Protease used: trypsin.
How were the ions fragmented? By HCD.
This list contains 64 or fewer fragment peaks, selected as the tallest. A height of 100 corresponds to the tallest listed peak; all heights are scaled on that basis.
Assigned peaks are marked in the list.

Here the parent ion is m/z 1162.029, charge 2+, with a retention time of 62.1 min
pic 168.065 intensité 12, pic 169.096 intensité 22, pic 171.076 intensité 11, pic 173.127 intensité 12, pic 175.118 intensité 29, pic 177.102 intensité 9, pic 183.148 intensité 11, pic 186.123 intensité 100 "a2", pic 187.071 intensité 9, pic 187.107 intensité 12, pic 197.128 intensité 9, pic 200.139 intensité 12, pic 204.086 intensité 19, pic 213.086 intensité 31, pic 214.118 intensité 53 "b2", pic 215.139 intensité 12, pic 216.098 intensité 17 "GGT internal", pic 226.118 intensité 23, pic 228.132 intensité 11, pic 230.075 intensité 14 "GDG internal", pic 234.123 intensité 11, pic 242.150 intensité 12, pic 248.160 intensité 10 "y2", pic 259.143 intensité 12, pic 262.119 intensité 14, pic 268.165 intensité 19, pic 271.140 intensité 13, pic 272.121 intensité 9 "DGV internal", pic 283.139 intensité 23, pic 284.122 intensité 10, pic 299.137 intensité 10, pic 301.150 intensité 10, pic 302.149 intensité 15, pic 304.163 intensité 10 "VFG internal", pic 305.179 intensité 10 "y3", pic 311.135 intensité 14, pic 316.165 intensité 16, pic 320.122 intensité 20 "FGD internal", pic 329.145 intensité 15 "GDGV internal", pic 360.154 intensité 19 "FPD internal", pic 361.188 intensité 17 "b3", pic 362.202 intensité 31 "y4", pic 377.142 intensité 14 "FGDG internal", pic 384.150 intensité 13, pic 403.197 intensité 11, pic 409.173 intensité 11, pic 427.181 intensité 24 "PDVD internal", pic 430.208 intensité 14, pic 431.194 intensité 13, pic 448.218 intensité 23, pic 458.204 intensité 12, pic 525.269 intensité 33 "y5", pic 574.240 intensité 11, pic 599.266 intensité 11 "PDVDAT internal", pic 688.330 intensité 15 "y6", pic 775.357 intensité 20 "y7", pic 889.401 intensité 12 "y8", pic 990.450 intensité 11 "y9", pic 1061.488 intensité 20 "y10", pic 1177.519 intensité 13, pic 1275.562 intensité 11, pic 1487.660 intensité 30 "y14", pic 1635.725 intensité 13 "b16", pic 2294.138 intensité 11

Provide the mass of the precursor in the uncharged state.
M = (m/z − 1.00728) × 2 = 2322.043 Da.

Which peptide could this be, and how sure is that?
NVFGDGVFPDVDATNSYYGGTK, 99%